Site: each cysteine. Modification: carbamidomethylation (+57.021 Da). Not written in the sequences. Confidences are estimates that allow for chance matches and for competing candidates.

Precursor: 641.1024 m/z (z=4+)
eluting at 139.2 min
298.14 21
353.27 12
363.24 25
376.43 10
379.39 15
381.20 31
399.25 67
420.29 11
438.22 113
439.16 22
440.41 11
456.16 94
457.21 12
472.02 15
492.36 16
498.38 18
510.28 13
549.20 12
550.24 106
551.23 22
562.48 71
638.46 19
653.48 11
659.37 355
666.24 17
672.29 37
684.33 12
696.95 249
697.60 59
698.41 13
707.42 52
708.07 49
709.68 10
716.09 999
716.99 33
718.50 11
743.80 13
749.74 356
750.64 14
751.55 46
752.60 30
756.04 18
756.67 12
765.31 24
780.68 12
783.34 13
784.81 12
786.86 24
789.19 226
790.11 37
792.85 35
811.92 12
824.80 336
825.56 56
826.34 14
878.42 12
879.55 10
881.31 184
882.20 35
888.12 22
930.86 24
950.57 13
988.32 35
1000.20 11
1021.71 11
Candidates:
#1 EGETGIDVIAYAAHIAAQLGAHIIK, confident, 99%
PTMs: none
Intensity explained: 74%
Peak identities:
716.09,y21 3+
749.74,y22 3+
659.37,y19 3+
824.80,y16 2+
696.95,y20 3+
789.19,y15 2+
881.31,y17 2+
550.24,y16 3+
456.16,b5-H2O
399.25,b4-H2O
707.42,y14 2+
751.55,y7
988.32,y19 2+
930.86,y18 2+
298.14,b3-H2O
457.21,b5-H2O M+1

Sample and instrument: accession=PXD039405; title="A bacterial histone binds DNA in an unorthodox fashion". Recorded for this sample: organism: Bdellovibrio bacteriovorus; material: cells; extract: sucrose gradient top fraction (soluble cytosolic proteins); method: LTQ Orbitrap Velos, CID, 120 min stepped gradient. Peptides were generated by digestion with trypsin. MS2 fragmentation method: CID. MS2 resolution: low (0.5 m/z tolerance).